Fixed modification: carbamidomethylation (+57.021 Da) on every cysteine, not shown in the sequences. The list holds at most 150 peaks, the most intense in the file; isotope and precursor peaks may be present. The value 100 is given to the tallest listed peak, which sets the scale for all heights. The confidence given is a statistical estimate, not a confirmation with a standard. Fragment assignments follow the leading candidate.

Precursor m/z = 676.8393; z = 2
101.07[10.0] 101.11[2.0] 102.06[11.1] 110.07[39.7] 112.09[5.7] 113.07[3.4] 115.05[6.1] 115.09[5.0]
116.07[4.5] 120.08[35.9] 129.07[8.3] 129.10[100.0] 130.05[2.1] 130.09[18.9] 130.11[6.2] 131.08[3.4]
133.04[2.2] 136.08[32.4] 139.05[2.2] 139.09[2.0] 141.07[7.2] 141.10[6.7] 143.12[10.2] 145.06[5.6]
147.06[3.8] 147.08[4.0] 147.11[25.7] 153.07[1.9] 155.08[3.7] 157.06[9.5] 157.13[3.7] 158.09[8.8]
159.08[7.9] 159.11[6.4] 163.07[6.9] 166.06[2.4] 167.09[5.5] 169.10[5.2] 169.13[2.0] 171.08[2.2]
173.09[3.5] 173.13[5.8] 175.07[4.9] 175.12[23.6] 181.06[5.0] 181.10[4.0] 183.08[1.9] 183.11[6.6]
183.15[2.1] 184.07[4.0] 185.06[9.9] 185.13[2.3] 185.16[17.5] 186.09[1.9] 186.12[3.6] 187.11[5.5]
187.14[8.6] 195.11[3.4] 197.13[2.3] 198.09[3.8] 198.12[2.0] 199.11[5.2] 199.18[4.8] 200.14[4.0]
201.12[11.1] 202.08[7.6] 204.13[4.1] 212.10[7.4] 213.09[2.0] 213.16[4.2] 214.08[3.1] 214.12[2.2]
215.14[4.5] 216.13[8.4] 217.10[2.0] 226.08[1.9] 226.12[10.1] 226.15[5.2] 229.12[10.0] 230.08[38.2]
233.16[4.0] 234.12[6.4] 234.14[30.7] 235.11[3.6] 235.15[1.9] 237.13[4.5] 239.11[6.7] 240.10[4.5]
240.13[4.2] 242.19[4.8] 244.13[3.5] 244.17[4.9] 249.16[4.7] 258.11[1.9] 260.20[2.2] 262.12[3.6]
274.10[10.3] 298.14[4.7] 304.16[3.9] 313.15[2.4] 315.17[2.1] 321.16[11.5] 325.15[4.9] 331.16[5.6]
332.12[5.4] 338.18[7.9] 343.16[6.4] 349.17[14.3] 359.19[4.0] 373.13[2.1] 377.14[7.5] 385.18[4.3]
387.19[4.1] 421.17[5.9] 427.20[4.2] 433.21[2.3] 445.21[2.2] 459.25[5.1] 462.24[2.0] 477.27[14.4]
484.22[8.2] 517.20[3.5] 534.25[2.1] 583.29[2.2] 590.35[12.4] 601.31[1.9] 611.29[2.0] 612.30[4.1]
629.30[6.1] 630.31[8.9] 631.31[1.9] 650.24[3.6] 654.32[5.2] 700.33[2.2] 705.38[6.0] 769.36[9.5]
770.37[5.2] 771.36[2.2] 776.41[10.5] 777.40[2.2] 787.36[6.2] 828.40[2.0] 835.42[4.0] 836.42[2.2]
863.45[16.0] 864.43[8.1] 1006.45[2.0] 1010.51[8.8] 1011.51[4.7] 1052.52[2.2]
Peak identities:
147.11: y1 +K
234.14: y2 +S
349.17: y3 +D
477.27: y4 +K
590.35: y5 +I
705.38: y6 +D
776.41: y7 +A
863.45: y8 +S
1010.51: y9 +F
229.12: b2 +IN(deam)
343.16: b3 +N
129.10: y1-H2O
130.09: y1-NH3
216.13: y2-H2O
331.16: y3-H2O
459.25: y4-H2O
611.29: y11-H2O 2+
325.15: b3-H2O
201.12: a2
315.17: a3
274.10: SAD internal
377.14: N(deam)NF internal
387.19: SADI internal
421.17: FSAD internal
101.11: imm. K
120.08: imm. F
130.11: y1-H2O isotope
235.15: y2 isotope
1011.51: y9 isotope
Candidates, best first:
1. IN(deam)NFSADIKDSK (prob. 0.98)
Molecular formula: C58H93N15O22; Precursor error: +1.5 ppm; Bond coverage: 10 of 11; Source protein: Plastin-3 (PLS3, P13797); Organism: Homo sapiens; Precursor neutral mass: 1351.664 Da; Residues the ladder does not order: I1-N2

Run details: The sample analysed here came from Homo sapiens. Sample details: strain: HUVEC (primary human umbilical vein endothelial cells); material: endothelial cells; extract: cytoplasmic protein fraction; treatment: untreated control; method: Q Exactive, data-dependent acquisition, label-free. The proteins underwent trypsin digestion. Acquired with HCD fragmentation.